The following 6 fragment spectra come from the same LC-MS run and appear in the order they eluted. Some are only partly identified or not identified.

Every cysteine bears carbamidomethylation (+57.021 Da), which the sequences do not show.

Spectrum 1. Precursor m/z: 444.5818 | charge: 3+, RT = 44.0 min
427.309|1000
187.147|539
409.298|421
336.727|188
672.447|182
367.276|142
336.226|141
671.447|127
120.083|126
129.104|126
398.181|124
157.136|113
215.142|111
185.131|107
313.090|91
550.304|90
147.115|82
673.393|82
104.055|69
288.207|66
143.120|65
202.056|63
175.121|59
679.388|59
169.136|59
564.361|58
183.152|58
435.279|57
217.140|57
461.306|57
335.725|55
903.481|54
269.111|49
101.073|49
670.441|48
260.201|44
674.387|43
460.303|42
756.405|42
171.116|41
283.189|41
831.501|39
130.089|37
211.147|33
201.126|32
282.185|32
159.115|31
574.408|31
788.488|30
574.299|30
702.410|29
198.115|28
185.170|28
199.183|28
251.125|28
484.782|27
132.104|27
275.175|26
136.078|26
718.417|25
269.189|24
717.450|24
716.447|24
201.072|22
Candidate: IALMFNTSHVAK, probability 60%
Fragment assignments:
427.309|1000 [n/a]
187.147|539 [n/a]
409.298|421 [n/a]
336.727|188 [n/a]
672.447|182 [n/a]
367.276|142 [n/a]
336.226|141 [n/a]
671.447|127 [n/a]
120.083|126 [imm(F)]
129.104|126 [y(1)-18]
398.181|124 [n/a]
157.136|113 [a(2)]
215.142|111 [n/a]
185.131|107 [b(2)]
313.090|91 [n/a]
550.304|90 [n/a]
147.115|82 [y(1)]
673.393|82 [n/a]
104.055|69 [imm(M)]
288.207|66 [n/a]
143.120|65 [n/a]
202.056|63 [n/a]
175.121|59 [n/a]
679.388|59 [n/a]
169.136|59 [n/a]
564.361|58 [n/a]
183.152|58 [n/a]
435.279|57 [n/a]
217.140|57 [n/a]
461.306|57 [n/a]
335.725|55 [n/a]
903.481|54 [y(8)]
269.111|49 [n/a]
101.073|49 [n/a]
670.441|48 [n/a]
260.201|44 [n/a]
674.387|43 [n/a]
460.303|42 [n/a]
756.405|42 [y(7)]
171.116|41 [n/a]
283.189|41 [n/a]
831.501|39 [n/a]
130.089|37 [y(1)-17]
211.147|33 [n/a]
201.126|32 [y(2)-17]
282.185|32 [n/a]
159.115|31 [y(3)^2]
574.408|31 [n/a]
788.488|30 [n/a]
574.299|30 [n/a]
702.410|29 [n/a]
198.115|28 [n/a]
185.170|28 [n/a]
199.183|28 [n/a]
251.125|28 [n/a]
484.782|27 [n/a]
132.104|27 [n/a]
275.175|26 [n/a]
136.078|26 [n/a]
718.417|25 [n/a]
269.189|24 [n/a]
717.450|24 [n/a]
716.447|24 [n/a]
201.072|22 [n/a]

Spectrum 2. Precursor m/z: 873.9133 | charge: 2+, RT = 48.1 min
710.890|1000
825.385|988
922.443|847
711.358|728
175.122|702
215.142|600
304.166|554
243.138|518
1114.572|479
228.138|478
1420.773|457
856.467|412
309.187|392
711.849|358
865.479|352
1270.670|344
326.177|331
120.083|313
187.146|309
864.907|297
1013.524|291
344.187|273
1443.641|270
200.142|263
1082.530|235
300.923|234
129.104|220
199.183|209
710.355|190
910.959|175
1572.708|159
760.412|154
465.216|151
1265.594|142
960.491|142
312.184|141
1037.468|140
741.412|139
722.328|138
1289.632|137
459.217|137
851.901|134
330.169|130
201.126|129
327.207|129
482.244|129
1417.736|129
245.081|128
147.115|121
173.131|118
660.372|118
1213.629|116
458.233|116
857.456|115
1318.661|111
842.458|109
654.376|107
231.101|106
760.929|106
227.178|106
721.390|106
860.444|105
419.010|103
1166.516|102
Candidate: LN(-17.03)DRVEDSIGTMEER, probability 65%
Fragment assignments:
710.890|1000 [n/a]
825.385|988 [b(7)]
922.443|847 [y(8)]
711.358|728 [y(12)^2]
175.122|702 [y(1)]
215.142|600 [n/a]
304.166|554 [y(2)]
243.138|518 [n/a]
1114.572|479 [n/a]
228.138|478 [n/a]
1420.773|457 [n/a]
856.467|412 [n/a]
309.187|392 [n/a]
711.849|358 [n/a]
865.479|352 [n/a]
1270.670|344 [n/a]
326.177|331 [n/a]
120.083|313 [n/a]
187.146|309 [n/a]
864.907|297 [precursor-18^2]
1013.524|291 [n/a]
344.187|273 [n/a]
1443.641|270 [n/a]
200.142|263 [n/a]
1082.530|235 [b(10)]
300.923|234 [n/a]
129.104|220 [n/a]
199.183|209 [n/a]
710.355|190 [b(6)]
910.959|175 [n/a]
1572.708|159 [b(14)]
760.412|154 [n/a]
465.216|151 [b(4)-17]
1265.594|142 [y(11)]
960.491|142 [n/a]
312.184|141 [n/a]
1037.468|140 [y(9)]
741.412|139 [n/a]
722.328|138 [b(13)^2]
1289.632|137 [n/a]
459.217|137 [n/a]
851.901|134 [n/a]
330.169|130 [n/a]
201.126|129 [n/a]
327.207|129 [n/a]
482.244|129 [b(4)]
1417.736|129 [n/a]
245.081|128 [n/a]
147.115|121 [n/a]
173.131|118 [n/a]
660.372|118 [n/a]
1213.629|116 [n/a]
458.233|116 [n/a]
857.456|115 [n/a]
1318.661|111 [n/a]
842.458|109 [n/a]
654.376|107 [n/a]
231.101|106 [n/a]
760.929|106 [n/a]
227.178|106 [n/a]
721.390|106 [n/a]
860.444|105 [n/a]
419.010|103 [n/a]
1166.516|102 [y(10)]

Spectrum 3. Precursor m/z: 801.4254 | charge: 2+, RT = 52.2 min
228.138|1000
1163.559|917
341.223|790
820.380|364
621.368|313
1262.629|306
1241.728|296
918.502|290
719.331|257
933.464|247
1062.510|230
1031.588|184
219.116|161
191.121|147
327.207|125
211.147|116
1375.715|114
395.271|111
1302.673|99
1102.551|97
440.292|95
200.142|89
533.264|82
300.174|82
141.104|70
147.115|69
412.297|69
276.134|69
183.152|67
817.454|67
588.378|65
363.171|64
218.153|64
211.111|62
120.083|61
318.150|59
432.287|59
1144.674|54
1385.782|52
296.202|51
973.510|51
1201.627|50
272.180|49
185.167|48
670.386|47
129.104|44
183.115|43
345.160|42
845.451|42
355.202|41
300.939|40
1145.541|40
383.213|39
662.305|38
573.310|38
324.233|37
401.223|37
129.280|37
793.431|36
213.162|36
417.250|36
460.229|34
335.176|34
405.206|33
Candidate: LWTVEQEEAVIER, probability 85%
Calculated monoisotopic mass: 1600.8097 Da | Precursor mass error: +16.6 ppm | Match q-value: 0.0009 | From protein: Pyruvate dehydrogenase E1 component subunit alpha (pdhA, A0A1D2LH44) | Residues the ladder does not order: L1-W2, E7-V10, I11-R13
Fragment assignments:
228.138|1000 [n/a]
1163.559|917 [n/a]
341.223|790 [n/a]
820.380|364 [n/a]
621.368|313 [n/a]
1262.629|306 [n/a]
1241.728|296 [n/a]
918.502|290 [n/a]
719.331|257 [n/a]
933.464|247 [n/a]
1062.510|230 [n/a]
1031.588|184 [n/a]
219.116|161 [n/a]
191.121|147 [n/a]
327.207|125 [n/a]
211.147|116 [n/a]
1375.715|114 [n/a]
395.271|111 [n/a]
1302.673|99 [y(11)]
1102.551|97 [y(9)]
440.292|95 [n/a]
200.142|89 [n/a]
533.264|82 [n/a]
300.174|82 [b(2)]
141.104|70 [n/a]
147.115|69 [n/a]
412.297|69 [n/a]
276.134|69 [n/a]
183.152|67 [n/a]
817.454|67 [n/a]
588.378|65 [n/a]
363.171|64 [n/a]
218.153|64 [n/a]
211.111|62 [n/a]
120.083|61 [n/a]
318.150|59 [n/a]
432.287|59 [n/a]
1144.674|54 [n/a]
1385.782|52 [n/a]
296.202|51 [n/a]
973.510|51 [y(8)]
1201.627|50 [y(10)]
272.180|49 [a(2)]
185.167|48 [n/a]
670.386|47 [n/a]
129.104|44 [n/a]
183.115|43 [n/a]
345.160|42 [n/a]
845.451|42 [y(7)]
355.202|41 [n/a]
300.939|40 [n/a]
1145.541|40 [n/a]
383.213|39 [b(3)-18]
662.305|38 [n/a]
573.310|38 [n/a]
324.233|37 [n/a]
401.223|37 [b(3)]
129.280|37 [n/a]
793.431|36 [n/a]
213.162|36 [n/a]
417.250|36 [y(3)]
460.229|34 [n/a]
335.176|34 [n/a]
405.206|33 [n/a]

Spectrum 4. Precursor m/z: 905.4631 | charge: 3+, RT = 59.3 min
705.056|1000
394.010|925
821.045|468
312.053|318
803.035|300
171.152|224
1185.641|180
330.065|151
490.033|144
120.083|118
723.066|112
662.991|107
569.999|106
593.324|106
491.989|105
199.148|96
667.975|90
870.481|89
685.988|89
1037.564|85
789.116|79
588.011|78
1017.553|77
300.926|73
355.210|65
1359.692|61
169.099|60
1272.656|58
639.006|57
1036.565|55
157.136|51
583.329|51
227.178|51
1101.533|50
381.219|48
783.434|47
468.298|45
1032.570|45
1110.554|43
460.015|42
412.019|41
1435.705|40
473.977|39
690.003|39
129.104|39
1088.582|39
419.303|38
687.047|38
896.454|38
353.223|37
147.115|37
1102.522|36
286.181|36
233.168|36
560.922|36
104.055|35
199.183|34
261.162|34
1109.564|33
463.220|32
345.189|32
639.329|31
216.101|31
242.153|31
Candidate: VVSFNNSLFSQMSSPAFSSIDIHAK with an M+1 precursor, probability 95%
Calculated monoisotopic mass: 2712.3218 Da | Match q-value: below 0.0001 | From protein: LacI family transcriptional regulator (BTBSAS_20211, A0A1D2KQB7) | Residues the ladder does not order: F4-M12, S19-I20, H23-A24
Fragment assignments:
705.056|1000 [n/a]
394.010|925 [n/a]
821.045|468 [n/a]
312.053|318 [n/a]
803.035|300 [n/a]
171.152|224 [a(2)]
1185.641|180 [y(11)]
330.065|151 [n/a]
490.033|144 [n/a]
120.083|118 [imm(F)]
723.066|112 [n/a]
662.991|107 [n/a]
569.999|106 [n/a]
593.324|106 [y(11)^2]
491.989|105 [n/a]
199.148|96 [b(2)]
667.975|90 [n/a]
870.481|89 [y(8)]
685.988|89 [n/a]
1037.564|85 [n/a]
789.116|79 [n/a]
588.011|78 [n/a]
1017.553|77 [y(9)]
300.926|73 [n/a]
355.210|65 [y(3)]
1359.692|61 [y(13)]
169.099|60 [n/a]
1272.656|58 [y(12)]
639.006|57 [n/a]
1036.565|55 [n/a]
157.136|51 [n/a]
583.329|51 [y(5)]
227.178|51 [n/a]
1101.533|50 [n/a]
381.219|48 [n/a]
783.434|47 [y(7)]
468.298|45 [y(4)]
1032.570|45 [n/a]
1110.554|43 [n/a]
460.015|42 [n/a]
412.019|41 [n/a]
1435.705|40 [n/a]
473.977|39 [n/a]
690.003|39 [n/a]
129.104|39 [y(1)-18]
1088.582|39 [y(10)]
419.303|38 [n/a]
687.047|38 [n/a]
896.454|38 [n/a]
353.223|37 [n/a]
147.115|37 [y(1)]
1102.522|36 [n/a]
286.181|36 [b(3)]
233.168|36 [n/a]
560.922|36 [n/a]
104.055|35 [imm(M)]
199.183|34 [n/a]
261.162|34 [n/a]
1109.564|33 [n/a]
463.220|32 [n/a]
345.189|32 [n/a]
639.329|31 [n/a]
216.101|31 [n/a]
242.153|31 [n/a]

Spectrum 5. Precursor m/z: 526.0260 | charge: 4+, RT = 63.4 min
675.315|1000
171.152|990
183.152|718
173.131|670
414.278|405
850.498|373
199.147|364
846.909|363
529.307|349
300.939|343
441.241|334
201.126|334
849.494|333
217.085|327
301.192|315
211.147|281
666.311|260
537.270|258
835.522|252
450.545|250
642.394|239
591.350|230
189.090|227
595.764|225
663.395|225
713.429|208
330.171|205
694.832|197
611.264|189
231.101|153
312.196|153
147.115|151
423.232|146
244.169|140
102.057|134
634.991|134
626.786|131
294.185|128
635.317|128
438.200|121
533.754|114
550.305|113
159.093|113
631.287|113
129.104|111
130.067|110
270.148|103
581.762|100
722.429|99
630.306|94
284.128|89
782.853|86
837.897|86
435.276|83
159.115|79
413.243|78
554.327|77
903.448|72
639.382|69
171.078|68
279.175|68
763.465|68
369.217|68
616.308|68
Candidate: VVPITEIPADWEALDIGPK plus a calcium ion in place of two protons (+37.947 Da), site not determined, probability 90%
From protein: Phosphoglycerate kinase (pgk, A0A1D2KJJ8)
Fragment assignments:
675.315|1000 [y(12)^2]
171.152|990 [a(2)]
183.152|718 [PI-28 internal]
173.131|670 [n/a]
414.278|405 [y(4)]
850.498|373 [n/a]
199.147|364 [b(2)]
846.909|363 [y(15)^2]
529.307|349 [y(5)]
300.939|343 [n/a]
441.241|334 [PITE internal]
201.126|334 [n/a]
849.494|333 [n/a]
217.085|327 [n/a]
301.192|315 [y(3)]
211.147|281 [PI internal]
666.311|260 [y(12)-18^2]
537.270|258 [n/a]
835.522|252 [n/a]
450.545|250 [n/a]
642.394|239 [y(6)]
591.350|230 [n/a]
189.090|227 [n/a]
595.764|225 [n/a]
663.395|225 [n/a]
713.429|208 [y(7)]
330.171|205 [n/a]
694.832|197 [n/a]
611.264|189 [n/a]
231.101|153 [TE internal]
312.196|153 [PIT internal]
147.115|151 [y(1)]
423.232|146 [n/a]
244.169|140 [y(2)]
102.057|134 [imm(E)]
634.991|134 [n/a]
626.786|131 [y(11)^2]
294.185|128 [PIT-18 internal]
635.317|128 [n/a]
438.200|121 [n/a]
533.754|114 [y(9)^2]
550.305|113 [n/a]
159.093|113 [imm(W)]
631.287|113 [n/a]
129.104|111 [y(1)-18]
130.067|110 [n/a]
270.148|103 [n/a]
581.762|100 [n/a]
722.429|99 [n/a]
630.306|94 [n/a]
284.128|89 [PAD internal]
782.853|86 [n/a]
837.897|86 [y(15)-18^2]
435.276|83 [n/a]
159.115|79 [n/a]
413.243|78 [ALDI internal]
554.327|77 [PITEI internal]
903.448|72 [y(16)^2]
639.382|69 [b(6)]
171.078|68 [n/a]
279.175|68 [n/a]
763.465|68 [n/a]
369.217|68 [n/a]
616.308|68 [n/a]

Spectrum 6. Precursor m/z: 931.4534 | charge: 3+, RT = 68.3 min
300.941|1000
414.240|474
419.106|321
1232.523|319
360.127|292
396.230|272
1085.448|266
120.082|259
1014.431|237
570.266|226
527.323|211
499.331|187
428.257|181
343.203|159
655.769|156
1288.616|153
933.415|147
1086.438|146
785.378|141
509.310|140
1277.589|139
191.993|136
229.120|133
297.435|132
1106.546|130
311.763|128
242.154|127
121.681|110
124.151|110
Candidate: AAVTAIPDM(+15.99)PLSFEVFADDFETMEK with an M+2 precursor, probability 85%
Calculated monoisotopic mass: 2789.2816 Da | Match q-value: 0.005 | Residues the ladder does not order: A1-V3, P7-V15, D18-K25
Fragment assignments:
300.941|1000 [n/a]
414.240|474 [b(5)]
419.106|321 [n/a]
1232.523|319 [y(10)]
360.127|292 [PDM(+15.99) internal]
396.230|272 [b(5)-18]
1085.448|266 [y(9)]
120.082|259 [imm(F)]
1014.431|237 [y(8)]
570.266|226 [PDM(+15.99)PL internal]
527.323|211 [b(6)]
499.331|187 [a(6)]
428.257|181 [n/a]
343.203|159 [b(4)]
655.769|156 [n/a]
1288.616|153 [n/a]
933.415|147 [n/a]
1086.438|146 [n/a]
785.378|141 [n/a]
509.310|140 [b(6)-18]
1277.589|139 [n/a]
191.993|136 [n/a]
229.120|133 [n/a]
297.435|132 [n/a]
1106.546|130 [n/a]
311.763|128 [n/a]
242.154|127 [b(3)]
121.681|110 [n/a]
124.151|110 [n/a]

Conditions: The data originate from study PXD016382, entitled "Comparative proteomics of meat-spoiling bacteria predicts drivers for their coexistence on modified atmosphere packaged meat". Sample conditions: material: bacterial cells; medium: meat simulation medium; time: exponential growth phase. Enzyme: trypsin. Precursors were fragmented using HCD; instrument: Q Exactive HF-X.